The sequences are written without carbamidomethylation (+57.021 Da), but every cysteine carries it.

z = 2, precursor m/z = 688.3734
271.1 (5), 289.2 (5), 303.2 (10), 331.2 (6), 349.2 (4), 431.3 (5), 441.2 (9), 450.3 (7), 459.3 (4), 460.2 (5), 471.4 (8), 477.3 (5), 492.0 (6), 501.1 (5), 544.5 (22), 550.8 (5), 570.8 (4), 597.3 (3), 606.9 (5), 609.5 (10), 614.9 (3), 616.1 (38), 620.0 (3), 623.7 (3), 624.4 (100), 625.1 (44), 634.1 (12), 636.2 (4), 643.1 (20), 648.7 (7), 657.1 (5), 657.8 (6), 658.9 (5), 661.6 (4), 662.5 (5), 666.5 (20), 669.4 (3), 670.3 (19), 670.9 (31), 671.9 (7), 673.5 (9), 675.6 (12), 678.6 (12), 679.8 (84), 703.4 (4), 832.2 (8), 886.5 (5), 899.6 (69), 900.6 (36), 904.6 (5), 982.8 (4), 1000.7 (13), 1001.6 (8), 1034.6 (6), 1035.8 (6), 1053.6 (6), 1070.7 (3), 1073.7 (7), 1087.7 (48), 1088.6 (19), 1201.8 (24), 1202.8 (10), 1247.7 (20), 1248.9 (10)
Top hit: KCSTPEEIKKR
Probability correct: 0.99
Mods: only the fixed ones
Formula: C57H102N18O19S
Mass error: +2.4 ppm
Protein match: Destrin (Dstn, Q9R0P5)
Position in protein: 22-32
Taxon: Mus musculus
Neutral mass: 1374.732 Da
Peaks accounted for:
ion	m/z
b2-H2O	271.1
b2	289.2
y2	303.2
y3	431.3
y7++	450.3
b4-H2O	459.3
b4-NH3	460.2
b4	477.3
y4	544.5
y10++	624.4
y5	673.5
p-H2O++	679.8
b6	703.4
y7	899.6
y7 isotope	900.6
y8	1000.7
y8 isotope	1001.6
b9	1073.7
y9	1087.7
y9 isotope	1088.6
b10	1201.8
b10 isotope	1202.8
y10	1247.7
y10 isotope	1248.9

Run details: The sample was sourced from Mus musculus. Experimental condition: strain: 4T1; material: extracellular vesicles; treatment: vehicle (cremophor); time: 72 h; medium: EV-depleted medium with 5% FBS. Note that the instrument was LTQ Orbitrap Elite. Fragment tolerance: 0.5 m/z.